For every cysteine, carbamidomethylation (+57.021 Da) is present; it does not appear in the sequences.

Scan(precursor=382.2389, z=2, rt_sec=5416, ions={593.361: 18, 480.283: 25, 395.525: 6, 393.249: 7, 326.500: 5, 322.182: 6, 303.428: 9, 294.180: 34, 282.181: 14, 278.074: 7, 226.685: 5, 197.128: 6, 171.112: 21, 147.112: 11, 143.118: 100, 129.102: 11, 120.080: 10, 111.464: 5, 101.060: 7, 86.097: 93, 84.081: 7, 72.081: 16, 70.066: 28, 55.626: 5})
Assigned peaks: 147.112 is y1, 294.180 is y2, 393.249 is y3, 480.283 is y4, 593.361 is y5, 171.112 is b2, 129.102 is y1-18, 143.118 is a2, 72.081 is V immonium, 84.081 is K-17 immonium, 86.097 is L/I immonium, 120.080 is F immonium
Putative peptide: GLLSVFK
ID confidence: 0.99
Monoisotopic mass: 762.4640 Da
Bonds covered: 5 of 6
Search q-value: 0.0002
Protein: Efflux transporter (BATR1942_03125, A0ABM5LUR3)
Location: 203-209
Measured neutral mass: 762.463 Da

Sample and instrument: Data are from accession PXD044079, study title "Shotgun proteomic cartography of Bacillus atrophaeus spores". Species of origin: Bacillus atrophaeus ATCC 9372. Conditions of this sample: strain: ATCC 9372; material: spores; extract: SDS-PAGE single band, trypsin digest. The peptides come from proteins digested with trypsin. For these measurements the instrument was Q Exactive HF.